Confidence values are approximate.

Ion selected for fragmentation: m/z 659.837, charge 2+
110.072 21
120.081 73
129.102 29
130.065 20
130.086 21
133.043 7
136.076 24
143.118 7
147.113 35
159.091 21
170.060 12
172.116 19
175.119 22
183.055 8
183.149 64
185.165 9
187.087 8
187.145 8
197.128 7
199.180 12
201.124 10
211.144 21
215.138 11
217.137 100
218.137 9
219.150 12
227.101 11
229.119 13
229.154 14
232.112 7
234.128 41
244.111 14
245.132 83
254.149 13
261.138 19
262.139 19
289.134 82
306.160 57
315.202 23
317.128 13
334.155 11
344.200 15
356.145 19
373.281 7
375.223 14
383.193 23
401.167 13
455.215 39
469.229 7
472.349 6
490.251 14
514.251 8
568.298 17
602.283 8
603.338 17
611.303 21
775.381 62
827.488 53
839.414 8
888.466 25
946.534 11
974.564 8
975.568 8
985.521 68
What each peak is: 147.113 (y1); 262.139 (y2); 375.223 (y3); 490.251 (y4); 603.338 (y5); 775.381 (y7); 888.466 (y8); 985.521 (y9); 334.155 (b2); 129.102 (y1-H2O); 130.086 (y1-NH3); 306.160 (a2); 383.193 (internal-PIGD); 401.167 (internal-GDID); 611.303 (internal-PIGDID); 120.081 (immonium F); 159.091 (immonium W)
Best hit: WFPIGDIDLDK (high)
Molecular formula: C63H91N13O18
Explained intensity: 35%
Cleavages seen: 8 of 10
Neutral mass: 1317.659 Da

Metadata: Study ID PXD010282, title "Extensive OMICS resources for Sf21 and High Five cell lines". The study covers Spodoptera frugiperda and Trichoplusia ni. Sample conditions: strain: Sf21; material: cells; extract: tryptic peptides, high pH reversed-phase prefractionated; method: MaxQuant Andromeda peak list, HCD FTMS. Proteolysis: trypsin. Fragment peaks have been charge-reduced to 1+ wherever their charge could be determined.